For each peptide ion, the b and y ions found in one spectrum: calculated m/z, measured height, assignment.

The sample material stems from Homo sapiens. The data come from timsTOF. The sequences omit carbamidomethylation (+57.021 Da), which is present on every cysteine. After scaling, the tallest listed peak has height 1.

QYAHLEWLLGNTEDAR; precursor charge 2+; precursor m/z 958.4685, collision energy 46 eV
500.225	1.000 = b4
613.309	0.620 = b5
742.352	0.554 = b6
762.338	0.859 = y7
988.506	0.348 = y9
1041.515	0.587 = b8
1174.585	0.370 = y10
1416.712	0.098 = y12
1553.771	0.587 = y13

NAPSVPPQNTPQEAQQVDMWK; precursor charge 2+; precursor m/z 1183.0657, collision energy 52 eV
283.140	0.808 = b3
370.172	0.680 = b4
469.241	0.641 = b5
566.293	0.987 = b6
579.260	0.692 = y4
678.328	0.859 = y5
1005.482	1.000 = y8
1359.636	0.705 = y11

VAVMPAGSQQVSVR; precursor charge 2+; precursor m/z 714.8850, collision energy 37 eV
270.181	0.428 = b3
361.219	0.584 = y3
401.222	0.435 = b4
460.288	0.484 = y4
588.346	0.472 = y5
716.405	0.373 = y6
860.458	0.658 = y8
931.496	0.143 = y9
1028.548	0.646 = y10
1068.551	1.000 = b11
1159.589	0.161 = y11